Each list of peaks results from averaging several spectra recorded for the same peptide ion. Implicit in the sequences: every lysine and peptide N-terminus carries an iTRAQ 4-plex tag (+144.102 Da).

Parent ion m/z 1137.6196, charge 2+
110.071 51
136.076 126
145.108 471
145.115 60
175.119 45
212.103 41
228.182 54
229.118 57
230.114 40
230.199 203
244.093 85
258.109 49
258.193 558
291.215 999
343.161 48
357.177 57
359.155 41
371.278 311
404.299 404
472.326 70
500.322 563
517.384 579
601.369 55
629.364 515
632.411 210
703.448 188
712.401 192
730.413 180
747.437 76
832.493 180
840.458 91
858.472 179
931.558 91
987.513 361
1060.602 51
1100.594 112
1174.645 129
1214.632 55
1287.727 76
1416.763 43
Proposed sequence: LIEETQELNEVEADLIK - very strong, 99%
Modified residues: only the fixed ones
Molecular formula: C94[13C]6H168N22[15N]2O35
Monoisotopic mass: 2273.2246 Da
Intensity explained: 95%
Order not shown by the fragments: none
Marked peaks:
110.071 51 ?
136.076 126 ?
145.108 471 tag ion
145.115 60 ?
175.119 45 ?
212.103 41 int TQ-H2O
228.182 54 ?
229.118 57 int EV
230.114 40 int TQ
230.199 203 a(1)
244.093 85 int NE
258.109 49 int QE
258.193 558 b(1)
291.215 999 y(1)
343.161 48 int NEV
357.177 57 int ELN
359.155 41 int ETQ
371.278 311 b(2)
404.299 404 y(2)
472.326 70 a(3)
500.322 563 b(3)
517.384 579 y(3)
601.369 55 a(4)
629.364 515 b(4)
632.411 210 y(4)
703.448 188 y(5)
712.401 192 b(5)-H2O
730.413 180 b(5)
747.437 76 ?
832.493 180 y(6)
840.458 91 b(6)-H2O
858.472 179 b(6)
931.558 91 y(7)
987.513 361 b(7)
1060.602 51 y(8)
1100.594 112 b(8)
1174.645 129 y(9)
1214.632 55 b(9)
1287.727 76 y(10)
1416.763 43 y(11)

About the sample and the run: Source organism: Plasmodium falciparum. Fragmentation: HCD.